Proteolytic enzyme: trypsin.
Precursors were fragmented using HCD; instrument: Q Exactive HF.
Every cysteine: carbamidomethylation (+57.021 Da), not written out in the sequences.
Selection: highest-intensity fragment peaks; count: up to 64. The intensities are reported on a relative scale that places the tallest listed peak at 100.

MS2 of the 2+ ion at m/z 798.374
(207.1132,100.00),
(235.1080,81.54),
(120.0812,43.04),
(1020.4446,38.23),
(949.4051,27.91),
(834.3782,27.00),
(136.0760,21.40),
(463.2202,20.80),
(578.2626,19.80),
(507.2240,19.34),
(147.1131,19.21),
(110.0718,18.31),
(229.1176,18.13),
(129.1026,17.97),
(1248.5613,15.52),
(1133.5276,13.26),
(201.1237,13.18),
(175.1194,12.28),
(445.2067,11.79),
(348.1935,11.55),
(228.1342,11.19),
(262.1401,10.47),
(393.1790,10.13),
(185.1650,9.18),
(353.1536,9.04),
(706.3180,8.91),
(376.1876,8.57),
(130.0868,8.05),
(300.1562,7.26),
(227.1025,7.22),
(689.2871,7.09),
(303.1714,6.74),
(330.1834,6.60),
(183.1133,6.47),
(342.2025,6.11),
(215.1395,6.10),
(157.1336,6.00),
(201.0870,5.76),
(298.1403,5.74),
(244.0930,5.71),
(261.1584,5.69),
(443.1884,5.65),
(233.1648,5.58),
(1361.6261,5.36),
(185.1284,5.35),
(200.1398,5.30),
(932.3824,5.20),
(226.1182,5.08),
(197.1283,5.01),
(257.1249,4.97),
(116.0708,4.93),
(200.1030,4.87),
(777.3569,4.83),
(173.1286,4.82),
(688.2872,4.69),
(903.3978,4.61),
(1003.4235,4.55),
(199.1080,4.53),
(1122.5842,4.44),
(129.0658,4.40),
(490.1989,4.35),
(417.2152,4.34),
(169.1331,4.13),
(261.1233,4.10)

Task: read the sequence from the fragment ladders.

Taking the precursor at m/z 798.374 with its charge of 2+, we get a neutral mass of 1594.733 Da.

y series, C-terminal end first, starting from the mass of water plus a proton (19.018):
y1 147.1131: +128.0953 = K
y2 262.1401: +115.0270 = D
y3 393.1790: +131.0389 = M
y4 507.2240: +114.0450 = N
y5 578.2626: +71.0386 = A
y6 706.3180: +128.0554 = Q
y7 777.3569: +71.0389 = A
y8 834.3782: +57.0213 = G
y9 949.4051: +115.0269 = D
y10 1020.4446: +71.0395 = A
y11 1133.5276: +113.0830 = L/I
y12 1248.5613: +115.0337 = D
Between the last y ion and the whole peptide (MH+): 347.18 = an open gap

The b series is read from the N-terminus and starts from a proton (1.007):
b2 235.1080: +234.1007 = perhaps A + Y, or F + S, or H + P (order unknown)
b3 348.1935: +113.0855 = L/I
b4 463.2202: +115.0267 = D

So far the sequence reads [gap 234.1007]LDLADGAQANMDK, with masses in place of the unread parts. Each L may be isoleucine.

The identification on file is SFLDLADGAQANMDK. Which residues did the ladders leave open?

Gap 234.1007 -> SF (234.100)
The peptide's calculated mass is 1594.730 Da.

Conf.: confident
What each peak is:
mz,ion
120.0812,F immonium
129.0658,int. GA
129.1026,y1-H2O
130.0868,y1-NH3
147.1131,y1
157.1336,int. LA-CO
185.1284,int. LA
200.1030,int. AQ
201.1237,int. LD-CO
207.1132,a2
229.1176,int. LD
233.1648,int. FL-CO
235.1080,b2
244.0930,int. ADG
257.1249,int. GAQ
261.1584,int. FL
262.1401,y2
300.1562,int. DLA
330.1834,b3-H2O
342.2025,int. LDL
348.1935,b3
376.1876,int. FLD
393.1790,y3
445.2067,b4-H2O
463.2202,b4
490.1989,y4-NH3
507.2240,y4
578.2626,y5
689.2871,y6-NH3
706.3180,y6
777.3569,y7
834.3782,y8
932.3824,y9-NH3
949.4051,y9
1003.4235,y10-NH3
1020.4446,y10
1133.5276,y11
1248.5613,y12